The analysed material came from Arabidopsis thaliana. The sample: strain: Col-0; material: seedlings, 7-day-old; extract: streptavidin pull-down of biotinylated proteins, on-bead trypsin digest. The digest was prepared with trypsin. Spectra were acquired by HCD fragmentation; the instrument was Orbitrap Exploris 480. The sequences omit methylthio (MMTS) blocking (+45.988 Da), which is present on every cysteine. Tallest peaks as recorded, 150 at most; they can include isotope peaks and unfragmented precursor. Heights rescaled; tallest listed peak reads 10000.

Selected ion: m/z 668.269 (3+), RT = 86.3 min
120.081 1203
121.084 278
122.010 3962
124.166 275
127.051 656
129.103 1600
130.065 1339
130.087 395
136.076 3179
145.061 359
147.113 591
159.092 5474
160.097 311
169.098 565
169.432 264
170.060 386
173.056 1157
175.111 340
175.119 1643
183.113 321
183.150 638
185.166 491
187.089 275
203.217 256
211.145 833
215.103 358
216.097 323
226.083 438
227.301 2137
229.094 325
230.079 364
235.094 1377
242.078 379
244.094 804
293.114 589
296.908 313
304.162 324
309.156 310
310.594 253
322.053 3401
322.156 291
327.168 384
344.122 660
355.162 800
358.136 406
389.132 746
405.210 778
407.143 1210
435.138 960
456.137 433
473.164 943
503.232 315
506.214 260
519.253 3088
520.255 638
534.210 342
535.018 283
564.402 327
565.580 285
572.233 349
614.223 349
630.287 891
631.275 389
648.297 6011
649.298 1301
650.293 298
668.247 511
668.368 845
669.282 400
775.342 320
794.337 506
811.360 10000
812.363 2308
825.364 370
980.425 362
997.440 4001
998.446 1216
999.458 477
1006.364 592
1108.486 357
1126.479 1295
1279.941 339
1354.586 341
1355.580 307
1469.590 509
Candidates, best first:
1. GDCIVDGGNEWYENTER | secure, 99%
Mods: only the fixed ones
Elemental formula: C82H119N23O32S2
Calculated mass: 2001.7833 Da
Explained intensity: 65%
Backbone bonds with an ion: 12 of 16
From protein: 6-phosphogluconate dehydrogenase, decarboxylating 2 (PGD2, Q9FWA3)
Protein positions: 99-115
Organism: Arabidopsis thaliana
Precursor neutral mass: 2001.785 Da
Order taken from the database: G1-D2, D6-N9
Peak annotations: immonium Y 136.076 | a2 145.061 | immonium W 159.092 | immonium W 13C 160.097 | b2 173.056 | y1 175.119 | internal-VD 215.103 | internal-NT 216.097 | internal-NE-18 226.083 | internal-GGN 229.094 | internal-DGG 230.079 | internal-NE 244.094 | internal-YE 293.114 | y2 304.162 | b3 322.053 | internal-DGGN 344.122 | internal-GGNE 358.136 | y3 405.210 | a4 407.143 | b4 435.138 | a5 506.214 | y4 519.253 | y4 13C 520.255 | b5 534.210 | y5-18 630.287 | y5-17 631.275 | y5 648.297 | y5 13C 649.298 | y6-17 794.337 | y6 811.360 | y6 13C 812.363 | y7 997.440 | y7 13C 998.446 | b10 1006.364 | y8 1126.479 | y12 1469.590